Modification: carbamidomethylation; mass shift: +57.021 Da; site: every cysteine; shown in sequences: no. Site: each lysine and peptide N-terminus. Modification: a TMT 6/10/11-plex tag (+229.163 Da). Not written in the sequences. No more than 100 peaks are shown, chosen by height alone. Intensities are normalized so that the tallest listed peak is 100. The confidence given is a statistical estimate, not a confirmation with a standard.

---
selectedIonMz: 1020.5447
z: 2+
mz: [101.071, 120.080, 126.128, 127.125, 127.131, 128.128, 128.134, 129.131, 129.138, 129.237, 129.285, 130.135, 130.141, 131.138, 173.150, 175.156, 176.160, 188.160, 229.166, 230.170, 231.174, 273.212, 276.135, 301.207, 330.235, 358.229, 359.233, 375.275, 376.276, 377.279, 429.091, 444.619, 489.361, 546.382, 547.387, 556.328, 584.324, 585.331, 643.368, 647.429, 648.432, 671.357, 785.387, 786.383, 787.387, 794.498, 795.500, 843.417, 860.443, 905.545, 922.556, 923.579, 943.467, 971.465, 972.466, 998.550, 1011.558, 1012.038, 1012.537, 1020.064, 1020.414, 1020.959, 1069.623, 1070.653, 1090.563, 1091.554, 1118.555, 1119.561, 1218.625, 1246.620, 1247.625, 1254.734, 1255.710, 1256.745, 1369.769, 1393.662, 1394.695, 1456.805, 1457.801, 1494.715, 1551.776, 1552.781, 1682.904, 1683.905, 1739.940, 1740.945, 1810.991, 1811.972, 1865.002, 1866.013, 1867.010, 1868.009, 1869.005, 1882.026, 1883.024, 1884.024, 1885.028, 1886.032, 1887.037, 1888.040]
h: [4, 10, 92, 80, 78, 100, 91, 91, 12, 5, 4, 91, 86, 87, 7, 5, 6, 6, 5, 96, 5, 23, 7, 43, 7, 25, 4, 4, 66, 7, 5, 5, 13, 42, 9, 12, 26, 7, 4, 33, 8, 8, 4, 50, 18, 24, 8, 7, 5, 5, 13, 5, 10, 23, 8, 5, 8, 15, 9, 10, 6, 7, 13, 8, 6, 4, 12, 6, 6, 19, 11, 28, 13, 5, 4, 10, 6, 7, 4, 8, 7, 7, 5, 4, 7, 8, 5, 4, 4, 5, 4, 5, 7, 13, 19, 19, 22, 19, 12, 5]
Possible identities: {"AGPESDGQFQFTGIK": "99%"}
Precursor error: +0.9 ppm | Explained intensity: 77% | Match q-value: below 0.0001 | Observed mass: 2039.075 Da
Labelled peaks:
128.128  reporter
230.170  whole tag
126.128  reporter
129.131  reporter
130.135  reporter
128.134  reporter
131.138  reporter
130.141  reporter
127.125  reporter
127.131  reporter
376.276  y1
786.383  b6
301.207  b1
546.382  y3
647.429  y4
584.324  b4
358.229  b2
794.498  y5
971.465  b8
273.212  a1
787.387  b6 M+1
1012.038  prec-NH3(2+)
1069.623  y7
922.556  y6
489.361  y2
129.138  reporter
556.328  a4
120.080  imm(F)
1393.662  b11
943.467  a8
547.387  y3 M+1
1012.537  prec-NH3(2+) M+1
972.466  b8 M+1
648.432  y4 M+1
795.500  y5 M+1
671.357  b5
1494.715  b12
330.235  a2
377.279  y1 M+1
585.331  b4 M+1
276.135  QF internal
231.174  whole tag M+1
359.233  b2 M+1
101.071  imm(Q)

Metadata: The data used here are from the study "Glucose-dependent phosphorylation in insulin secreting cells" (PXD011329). The sample under study is from Rattus norvegicus. Experimental condition: strain: INS-1E; material: cell lysate; medium: Krebs-Ringer bicarbonate HEPES buffer; multiplexed conditions: high glucose 16.7 mM and low glucose 2.5 mM at 5, 30 and 60 min. Digestion enzyme: trypsin. These spectra were measured on LTQ Orbitrap Elite.